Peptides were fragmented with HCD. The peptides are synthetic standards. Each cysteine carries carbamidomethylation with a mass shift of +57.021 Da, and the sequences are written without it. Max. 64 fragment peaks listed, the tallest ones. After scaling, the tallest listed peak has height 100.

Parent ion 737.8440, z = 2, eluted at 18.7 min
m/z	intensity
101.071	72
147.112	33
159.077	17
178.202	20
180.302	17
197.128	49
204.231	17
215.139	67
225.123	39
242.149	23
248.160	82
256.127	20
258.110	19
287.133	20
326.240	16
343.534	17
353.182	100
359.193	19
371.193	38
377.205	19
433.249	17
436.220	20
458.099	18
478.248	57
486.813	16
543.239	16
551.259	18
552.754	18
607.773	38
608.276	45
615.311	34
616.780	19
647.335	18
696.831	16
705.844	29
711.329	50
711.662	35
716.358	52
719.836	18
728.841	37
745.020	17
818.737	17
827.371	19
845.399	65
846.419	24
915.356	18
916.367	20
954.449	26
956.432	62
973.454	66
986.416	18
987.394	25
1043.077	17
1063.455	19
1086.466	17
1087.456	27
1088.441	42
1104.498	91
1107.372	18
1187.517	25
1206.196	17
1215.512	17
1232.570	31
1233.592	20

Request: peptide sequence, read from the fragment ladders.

Precursor neutral mass is 1473.673 Da (m/z 737.8440, charge state 2+).

Take water plus a proton (19.018) as the start and read the y series from the C-terminus:
y1 147.112: +128.094 = K
y2 248.160: +101.048 = T
y3 377.205: +129.045 = E
y4 478.248: +101.043 = T
y5 615.311: +137.063 = H
y6 716.358: +101.047 = T
y7 845.399: +129.041 = E
y8 973.454: +128.055 = Q
y9 1104.498: +131.044 = M
y10 1232.570: +128.072 = Q
Delta (MH+ - last y): 242.11 = maybe E + L/I, or N + Q; order not shown

What the steps support is (242.11 Da)QMQETHTETK; they leave the rest open.

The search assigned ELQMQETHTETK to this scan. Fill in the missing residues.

242.11: EL, 242.127 by calculation
The whole peptide comes to 1473.677 Da, against 1473.673 measured.

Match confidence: confident, 99%
Peak annotations: [(101.071, "imm. Q"), (147.112, "y1"), (215.139, "a2"), (225.123, "b2-18"), (242.149, "internal LQ"), (248.160, "y2"), (258.110, "internal QE"), (353.182, "b3-18"), (359.193, "y3-18"), (371.193, "b3"), (377.205, "y3"), (478.248, "y4"), (552.754, "y9^2"), (607.773, "y10-18^2"), (608.276, "y10-17^2"), (615.311, "y5"), (616.780, "y10^2"), (716.358, "y6"), (728.841, "prec-18^2"), (845.399, "y7"), (956.432, "y8-17"), (973.454, "y8"), (1087.456, "y9-17"), (1104.498, "y9"), (1215.512, "y10-17"), (1232.570, "y10")]